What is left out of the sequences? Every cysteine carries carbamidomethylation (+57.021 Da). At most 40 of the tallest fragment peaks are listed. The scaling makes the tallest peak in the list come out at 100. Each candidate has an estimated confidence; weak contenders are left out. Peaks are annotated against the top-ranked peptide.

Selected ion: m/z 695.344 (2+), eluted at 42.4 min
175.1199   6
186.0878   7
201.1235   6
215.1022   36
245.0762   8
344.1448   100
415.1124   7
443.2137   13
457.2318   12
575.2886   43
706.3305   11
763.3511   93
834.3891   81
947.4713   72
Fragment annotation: b3 344.14; y8 763.35; y9 834.39; y10 947.47; y6 575.29; b2 215.10; b4 443.21; internal-DEVL 457.23; y7 706.33; internal-DE 245.08; internal-GAG 186.09; y1 175.12
Assignment: VDEVLAGMGAGNTR
Confidence: 99%
Modifications: none | Matched intensity: 97% | Residues whose order the peaks leave open: V1-D2, G9-T13

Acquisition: Conditions of this sample: organism: Medusavirus; material: purified virus particles; extract: whole virion proteins, tryptic digest; genome: AP018495. The digestion used trypsin. Instrument for these spectra: Q Exactive Plus.